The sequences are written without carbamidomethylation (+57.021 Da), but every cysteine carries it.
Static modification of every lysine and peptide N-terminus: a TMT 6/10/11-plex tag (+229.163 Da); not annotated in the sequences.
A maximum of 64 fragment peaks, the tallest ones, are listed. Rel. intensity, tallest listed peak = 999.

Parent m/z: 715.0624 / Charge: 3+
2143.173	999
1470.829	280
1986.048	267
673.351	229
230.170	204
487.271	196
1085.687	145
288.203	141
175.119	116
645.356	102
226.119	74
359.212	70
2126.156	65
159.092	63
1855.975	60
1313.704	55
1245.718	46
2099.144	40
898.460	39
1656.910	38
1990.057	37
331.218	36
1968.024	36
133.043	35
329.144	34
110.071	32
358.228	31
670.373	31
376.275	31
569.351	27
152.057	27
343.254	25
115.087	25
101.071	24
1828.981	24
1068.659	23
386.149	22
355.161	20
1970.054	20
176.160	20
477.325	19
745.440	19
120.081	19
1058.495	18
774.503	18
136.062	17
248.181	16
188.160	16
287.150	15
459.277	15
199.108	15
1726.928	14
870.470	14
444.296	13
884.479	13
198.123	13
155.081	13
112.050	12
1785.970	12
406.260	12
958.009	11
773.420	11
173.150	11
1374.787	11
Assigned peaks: 175.12: y1, 288.20: y2, 774.50: y4, 444.30: y5²⁺, 1085.69: y7, 1245.72: y8, 1470.83: y10, 1656.91: y11, 359.21: b1, 487.27: b2, 673.35: b3, 898.46: b5, 1058.50: b6, 1726.93: b10, 1855.98: b11, 1068.66: y7-NH3, 884.48: y12-NH3²⁺, 331.22: a1, 459.28: a2, 645.36: a3, 870.47: a5, 2143.17: precursor, 198.12: PQ-CO internal, 199.11: PT internal, 226.12: PQ internal, 386.15: PQC internal, 101.07: Imm-Q, 133.04: Imm-C(cam), 159.09: Imm-W, 230.17: cleaved tag
Suggested sequence: EQWPQCPTIKEIR, near certain, 99%
Modifications: only the fixed ones
Molecular formula: C90[13C]8H157N23[15N]2O26S
Theoretical neutral mass: 2142.1661 Da
Precursor mass error: -0.4 ppm
Cleavages seen: 10 of 12
Source protein: Cathepsin B (CTSB, P07858)
Location: 88-100
Species: Homo sapiens
Measured neutral mass: 2142.165 Da
Stretches of unproven order: P4-Q5, P7-T8

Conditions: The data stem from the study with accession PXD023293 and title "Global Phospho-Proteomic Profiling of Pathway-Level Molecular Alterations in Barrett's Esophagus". The analysed material came from Homo sapiens. Conditions of this sample: material: esophageal biopsy; multiplexed: Barrett's esophagus, paired adjacent normal and non-Barrett's control biopsies. Cleaved with trypsin. Mass spectrometer used: Q Exactive HF-X. Peaks come from MaxQuant's processed lists, in which most multiply charged fragments are given as 1+.